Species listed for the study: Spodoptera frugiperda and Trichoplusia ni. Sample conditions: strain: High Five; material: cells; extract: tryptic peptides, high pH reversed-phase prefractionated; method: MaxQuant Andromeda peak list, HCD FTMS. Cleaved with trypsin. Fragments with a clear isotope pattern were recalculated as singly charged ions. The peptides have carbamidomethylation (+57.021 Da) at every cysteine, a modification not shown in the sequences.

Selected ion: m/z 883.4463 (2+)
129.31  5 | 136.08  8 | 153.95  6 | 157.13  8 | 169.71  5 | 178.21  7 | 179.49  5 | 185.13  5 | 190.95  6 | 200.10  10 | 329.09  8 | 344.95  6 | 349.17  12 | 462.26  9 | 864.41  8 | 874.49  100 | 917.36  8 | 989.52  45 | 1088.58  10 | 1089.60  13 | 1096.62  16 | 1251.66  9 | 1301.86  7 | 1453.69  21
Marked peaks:
- 349.17: y3
- 462.26: y4
- 874.49: y8
- 989.52: y9
- 1088.58: y10
- 1251.66: y11
- 1453.69: y13
- 185.13: b2
- 157.13: a2
- 200.10: AQ internal
- 136.08: imm. Y
Best hit: IAQSDYVDPTTLISDK, 99%
Monoisotopic mass: 1764.8782 Da
Intensity explained: 70%
Cleavages seen: 8 of 15
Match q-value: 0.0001
Taxon: Trichoplusia ni
Order not shown by the fragments: I1-A2, S4-D5, P9-L12, S14-K16